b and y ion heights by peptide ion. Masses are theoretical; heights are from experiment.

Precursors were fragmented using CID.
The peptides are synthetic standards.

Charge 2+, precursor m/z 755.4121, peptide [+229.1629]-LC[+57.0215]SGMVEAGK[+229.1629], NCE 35
343.254 44 b1
376.276 80 y1
432.247 4 y6^2
433.297 43 y2
460.757 3 y7^2
503.285 31 b2
504.334 92 y3
584.289 3 y9^2
590.317 19 b3
633.377 66 y4
647.338 47 b4
732.445 100 y5
778.379 51 b5
863.486 17 y6
877.447 49 b6
920.507 50 y7
1006.490 93 b7
1007.539 77 y8
1077.527 34 b8
1134.548 38 b9
1167.570 76 y9

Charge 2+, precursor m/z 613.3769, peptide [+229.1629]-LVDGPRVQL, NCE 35
343.254 5 b1
434.266 3 b6^2
442.323 4 b2
483.800 2 b7^2
547.830 4 b8^2
557.350 100 b3
669.404 64 y6
784.431 3 y7
883.500 4 y8

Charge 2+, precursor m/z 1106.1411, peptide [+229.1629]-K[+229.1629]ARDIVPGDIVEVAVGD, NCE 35
587.428 3 b1
658.465 2 b2
705.927 64 b9^2
762.469 12 b10^2
812.003 12 b11^2
812.931 6 y16^2
814.566 2 b3
876.525 76 b12^2
916.462 3 y9
926.059 38 b13^2
929.593 18 b4
961.577 100 b14^2
973.484 4 y10
1011.112 52 b15^2
1039.622 12 b16^2
1042.677 7 b5
1070.536 7 y11
1141.746 28 b6
1410.847 11 b9
1523.931 2 b10
1622.999 4 b11
1624.854 2 y16
1752.042 2 b12

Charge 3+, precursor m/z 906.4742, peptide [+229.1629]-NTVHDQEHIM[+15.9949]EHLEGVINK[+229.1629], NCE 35
344.213 6 b1
376.276 39 y1
445.261 6 b2
490.319 61 y2
544.329 11 b3
569.843 11 y8^2
595.791 28 b8^2
603.403 39 y3
652.333 22 b9^2
681.388 6 b4
702.471 22 y4
707.882 11 y10^2
725.851 17 b10^2
759.493 56 y5
764.424 11 y11^2
790.372 28 b11^2
796.415 50 b5
832.953 39 y12^2
858.902 33 b12^2
888.535 100 y6
924.474 6 b6
961.504 17 y14^2
979.965 61 b14^2
1001.619 28 y7
1008.476 22 b15^2
1019.017 6 y15^2
1053.516 17 b7
1058.010 44 b16^2
1087.547 17 y16^2
1138.678 17 y8
1171.573 17 b18^2
1187.605 11 y18^2
1190.575 17 b8
1267.721 11 y9
1303.659 6 b9
1414.756 11 y10

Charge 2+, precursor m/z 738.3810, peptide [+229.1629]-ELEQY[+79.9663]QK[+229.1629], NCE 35
359.213 38 b1
376.276 23 y1
472.297 13 b2
502.736 1 y5^2
504.334 5 y2
559.278 3 y6^2
601.339 22 b3
729.398 100 b4
747.364 2 y3
875.423 1 y4
972.428 4 b5
1004.465 4 y5
1100.486 13 b6
1117.549 16 y6

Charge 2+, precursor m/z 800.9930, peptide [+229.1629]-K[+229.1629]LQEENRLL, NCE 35
401.287 5 y3
479.310 7 b4^2
515.330 44 y4
543.832 10 b5^2
587.428 28 b1
600.853 10 b6^2
644.373 25 y5
678.904 100 b7^2
700.512 10 b2
735.446 63 b8^2
773.415 9 y6
828.571 12 b3
901.474 8 y7
957.613 36 b4
1014.558 23 y8
1086.656 49 b5
1200.699 7 b6

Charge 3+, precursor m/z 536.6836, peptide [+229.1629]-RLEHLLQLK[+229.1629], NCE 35
309.213 2 y3^2
314.703 19 b3^2
365.755 5 y4^2
376.276 60 y1
383.232 31 b4^2
386.271 5 b1
422.297 3 y5^2
439.774 84 b5^2
489.360 71 y2
490.826 17 y6^2
496.316 100 b6^2
499.355 5 b2
560.345 79 b7^2
611.890 9 y8^2
617.418 93 y3
628.398 10 b3
730.502 38 y4
765.457 12 b4
843.586 7 y5
878.541 5 b5
980.645 5 y6
991.625 3 b6

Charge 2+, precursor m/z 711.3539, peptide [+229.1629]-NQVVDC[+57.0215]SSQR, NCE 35
344.213 7 b1
472.272 15 b2
571.340 26 b3
637.272 100 y5
670.409 30 b4
752.299 15 y6
785.435 89 b5
851.368 11 y7
945.466 7 b6
950.436 7 y8
1247.589 4 b9

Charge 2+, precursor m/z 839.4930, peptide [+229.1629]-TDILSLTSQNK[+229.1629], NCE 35
331.218 11 b1
376.276 17 y1
446.245 100 b2
460.274 1 y6^2
490.319 17 y2
559.329 47 b3
560.332 14 y8^2
618.377 16 y3
672.413 49 b4
674.388 4 y10^2
705.409 42 y4
759.445 26 b5
806.457 60 y5
872.529 20 b6
919.541 25 y6
973.577 17 b7
1006.573 62 y7
1060.609 4 b8
1119.657 41 y8
1188.667 7 b9
1232.741 47 y9
1302.710 9 b10
1347.768 10 y10

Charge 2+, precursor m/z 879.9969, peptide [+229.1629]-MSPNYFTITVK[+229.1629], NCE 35
361.211 37 b1
376.276 79 y1
448.243 70 b2
475.344 33 y2
545.295 4 b3
550.831 1 y7^2
576.392 100 y3
659.338 29 b4
689.476 37 y4
699.895 6 y10^2
790.524 55 y5
822.402 48 b5
937.592 45 y6
969.470 47 b6
1070.518 40 b7
1100.655 16 y7
1183.602 40 b8
1214.698 9 y8
1284.650 36 b9
1311.751 96 y9
1383.718 25 b10
1398.783 67 y10

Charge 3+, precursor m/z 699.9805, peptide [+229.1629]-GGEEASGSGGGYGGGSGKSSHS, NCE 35
243.109 3 y2
273.138 3 y5^2
330.141 8 y3
344.213 3 b2
373.675 3 y8^2
402.186 6 y9^2
417.173 13 y4
430.696 25 y10^2
473.256 13 b3
512.228 19 y11^2
540.739 11 y12^2
545.268 16 y5
569.250 16 y13^2
597.760 38 y14^2
602.289 65 y6
641.276 40 y15^2
669.787 59 y16^2
673.335 89 b5
689.321 22 y7
713.303 5 y17^2
746.343 24 y8
760.367 30 b6
803.364 44 y9
813.343 3 y19^2
817.389 25 b7
860.386 100 y10
877.864 5 y20^2
884.900 11 b19^2
904.421 46 b8
906.375 3 y21^2
928.416 48 b20^2
961.442 16 b9
996.946 10 b21^2
1018.464 19 b10
1023.449 14 y11
1075.485 49 b11
1080.470 6 y12
1137.492 3 y13
1194.513 10 y14
1238.549 17 b12
1295.570 5 b13
1352.592 2 b14

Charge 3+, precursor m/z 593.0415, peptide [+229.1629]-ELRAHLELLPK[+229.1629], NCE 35
237.168 2 y2^2
314.703 6 b3^2
350.221 2 b4^2
359.213 8 b1
376.276 13 y1
418.751 8 b5^2
472.297 9 b2
473.328 100 y2
475.293 12 b6^2
539.814 68 b7^2
575.363 3 y8^2
586.413 18 y3
596.356 22 b8^2
628.398 2 b3
652.898 78 b9^2
653.414 13 y9^2
699.497 16 y4
701.424 4 b10^2
709.956 22 y10^2
828.539 6 y5
836.494 3 b5
941.623 2 y6
1078.682 3 y7
1149.719 1 y8
1191.705 1 b8
1304.789 6 b9
1305.820 7 y9

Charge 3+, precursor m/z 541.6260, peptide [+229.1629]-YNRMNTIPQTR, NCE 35
175.119 12 y1
251.143 6 y4^2
276.167 2 y2
307.685 1 y5^2
332.192 15 b3^2
358.208 1 y6^2
393.234 6 b1
397.713 3 b4^2
404.225 4 y3
415.230 1 y7^2
454.734 13 b5^2
480.750 3 y8^2
501.278 100 y4
505.258 33 b6^2
507.276 10 b2
558.801 4 y9^2
561.800 48 b7^2
610.326 10 b8^2
614.362 14 y5
615.822 8 y10^2
663.378 2 b3
674.356 51 b9^2
715.410 15 y6
724.880 27 b10^2
794.418 1 b4
829.453 8 y7
908.461 2 b5
960.493 9 y8
1009.509 2 b6
1122.593 6 b7